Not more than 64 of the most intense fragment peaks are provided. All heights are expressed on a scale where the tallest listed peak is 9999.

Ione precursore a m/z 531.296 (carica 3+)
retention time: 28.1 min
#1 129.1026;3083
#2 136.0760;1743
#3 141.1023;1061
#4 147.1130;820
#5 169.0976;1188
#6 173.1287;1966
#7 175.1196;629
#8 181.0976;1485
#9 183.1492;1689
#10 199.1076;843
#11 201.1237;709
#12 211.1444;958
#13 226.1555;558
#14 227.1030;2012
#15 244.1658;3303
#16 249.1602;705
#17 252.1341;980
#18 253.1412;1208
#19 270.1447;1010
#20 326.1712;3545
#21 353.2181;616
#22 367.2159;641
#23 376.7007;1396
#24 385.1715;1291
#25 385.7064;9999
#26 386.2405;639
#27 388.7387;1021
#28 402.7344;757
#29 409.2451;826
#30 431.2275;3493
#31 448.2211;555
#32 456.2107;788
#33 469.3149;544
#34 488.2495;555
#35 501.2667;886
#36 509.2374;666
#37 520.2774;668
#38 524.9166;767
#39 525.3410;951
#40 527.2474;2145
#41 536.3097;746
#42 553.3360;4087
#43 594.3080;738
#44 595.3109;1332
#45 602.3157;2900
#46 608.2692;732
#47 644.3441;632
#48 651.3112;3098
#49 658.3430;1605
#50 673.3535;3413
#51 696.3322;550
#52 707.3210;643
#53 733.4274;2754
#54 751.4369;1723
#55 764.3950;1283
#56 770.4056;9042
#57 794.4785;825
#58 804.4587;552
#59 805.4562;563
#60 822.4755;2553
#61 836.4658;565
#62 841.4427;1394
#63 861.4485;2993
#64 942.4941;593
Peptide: KVPEVPTAPATDAAPK
Confidence in the match: 99%
PTMs: none | Monoisotopic mass: 1590.8617 Da | Intensity explained: 71% | Backbone bonds with an ion: 10 of 15 | Protein: Septin-9 (SEPTIN9, Q9UHD8) | Neutral mass: 1590.866 Da | Order not shown by the fragments: K1-V5
Fragment annotation: y8++ at 385.7064, y8 at 770.4056, b5 at 553.3360, internal VPE at 326.1712, y7 at 673.3535, y2 at 244.1658, y1-H2O at 129.1026, y6 at 602.3157, b7-H2O at 733.4274, b8 at 822.4755, internal PATDAA at 527.2474, internal PE at 227.1030, b7 at 751.4369, internal PT-H2O at 181.0976, y8-H2O++ at 376.7007, y9 at 841.4427, b12-NH3++ at 595.3109, internal PATD at 385.1715, internal AP at 169.0976, internal AP-CO at 141.1023, internal PTA at 270.1447, internal PTA-H2O at 252.1341, b2-NH3 at 211.1444, a5 at 525.3410, y5 at 501.2667, internal PT at 199.1076, a8 at 794.4785, y1 at 147.1130, internal PATDA at 456.2107, b8-H2O++ at 402.7344, b5-NH3 at 536.3097, y11++ at 520.2774, b7-H2O++ at 367.2159, y4 at 386.2405, y10 at 942.4941, b8-H2O isotope at 805.4562, y2-H2O at 226.1555, b8-H2O at 804.4587

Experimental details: Biological source: Homo sapiens. Fragment ions were generated by HCD.